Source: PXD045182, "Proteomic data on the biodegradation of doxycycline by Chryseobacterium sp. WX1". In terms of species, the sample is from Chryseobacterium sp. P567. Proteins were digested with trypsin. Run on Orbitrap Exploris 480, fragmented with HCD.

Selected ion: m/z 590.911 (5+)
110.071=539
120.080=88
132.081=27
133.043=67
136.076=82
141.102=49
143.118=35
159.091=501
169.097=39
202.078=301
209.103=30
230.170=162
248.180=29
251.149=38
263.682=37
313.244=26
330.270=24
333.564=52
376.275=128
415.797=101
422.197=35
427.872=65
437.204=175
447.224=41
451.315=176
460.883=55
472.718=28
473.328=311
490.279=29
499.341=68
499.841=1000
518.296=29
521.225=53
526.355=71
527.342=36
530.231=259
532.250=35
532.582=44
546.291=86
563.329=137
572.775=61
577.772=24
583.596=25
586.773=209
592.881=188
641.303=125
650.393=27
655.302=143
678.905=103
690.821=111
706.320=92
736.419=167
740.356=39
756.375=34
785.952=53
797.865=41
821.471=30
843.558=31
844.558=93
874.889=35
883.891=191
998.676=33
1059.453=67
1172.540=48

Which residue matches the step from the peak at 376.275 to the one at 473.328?
Subtraction gives 97.053, which matches the residue mass of proline (P) (97.053).

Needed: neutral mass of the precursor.
2949.519 Da, which is the difference m/z − 1.00728 multiplied by 5.

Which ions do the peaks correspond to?
  376.275 y_1 +K(tmt)
  473.328 y_2 +P
  415.797 y_3++ +K(tmt)
  451.315 y_4++ +A
  998.676 y_5 +P
  499.841 y_5++
  333.564 y_5+++
  592.881 y_6++ +W
  650.393 y_7++ +D
  678.905 y_8++ +G
  736.419 y_9++ +D
  785.952 y_10++ +V
  821.471 y_11++ +A
  447.224 b_2 +(tmt)-C(cam)G
  546.291 b_3 +V
  706.320 b_4 +C(cam)
  422.197 b_5++ +H
  472.718 b_6++ +T
  1059.453 b_7 +D
  530.231 b_7++
  1172.540 b_8 +L
  586.773 b_8++
  655.302 b_9++ +H
  437.204 b_9+++
  690.821 b_10++ +A
  460.883 b_10+++
  740.356 b_11++ +V
  797.865 b_12++ +D
  532.250 b_12+++
  883.891 b_14++ +GD
  521.225 b_7-H2O++
  577.772 b_8-H2O++
  874.889 b_14-H2O++
  518.296 a_3
  141.102 internal-PA-CO
  169.097 internal-PA
  209.103 internal-HA
  251.149 internal-LH
  526.355 internal-PAK(tmt)
  110.071 imm. H
  133.043 imm. C(cam)
  159.091 imm. W
  230.170 cleaved tag
  532.582 b_12+++ isotope

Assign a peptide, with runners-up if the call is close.
1. (tmt)-C(cam)GVC(cam)HTDLHAVDGDWPAK(tmt)PK(tmt)	high

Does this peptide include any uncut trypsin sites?
Missed cleavages: none.